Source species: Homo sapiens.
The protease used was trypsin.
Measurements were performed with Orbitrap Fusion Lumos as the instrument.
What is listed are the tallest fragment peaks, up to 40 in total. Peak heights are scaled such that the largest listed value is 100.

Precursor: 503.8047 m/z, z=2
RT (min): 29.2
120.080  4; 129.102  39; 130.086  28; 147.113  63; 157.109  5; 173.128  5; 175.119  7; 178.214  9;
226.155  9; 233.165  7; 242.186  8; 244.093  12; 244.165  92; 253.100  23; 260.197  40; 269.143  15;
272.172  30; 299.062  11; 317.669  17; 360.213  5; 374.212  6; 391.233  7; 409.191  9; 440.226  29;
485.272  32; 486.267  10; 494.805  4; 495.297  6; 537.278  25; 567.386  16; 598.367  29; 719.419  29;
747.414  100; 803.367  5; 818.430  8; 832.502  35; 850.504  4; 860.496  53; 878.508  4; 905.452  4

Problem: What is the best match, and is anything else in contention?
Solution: {"RPGEPPLIK": 0.99}

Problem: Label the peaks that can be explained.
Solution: y1 at 147.113, y2 at 260.197, y5 at 567.386, y8 at 850.504, b4 at 440.226, b5 at 537.278, b5 2+ at 269.143, b6 2+ at 317.669, b7 at 747.414, b7 2+ at 374.212, b8 at 860.496, y1-H2O at 129.102, y1-NH3 at 130.086, y2-H2O at 242.186, a7 at 719.419, a8 at 832.502, parent-H2O 2+ at 494.805, parent-NH3 2+ at 495.297

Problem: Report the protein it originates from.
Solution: Cytochrome P450 7B1 (CYP7B1, O75881), residues 42 to 50.

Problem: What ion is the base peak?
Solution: The m/z 747.414 peak is b7, meaning the first 7 residues (RPGEPPL), charge 1+.

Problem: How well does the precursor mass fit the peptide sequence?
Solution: m/z (calc) = 503.8058; error = -2.3 ppm.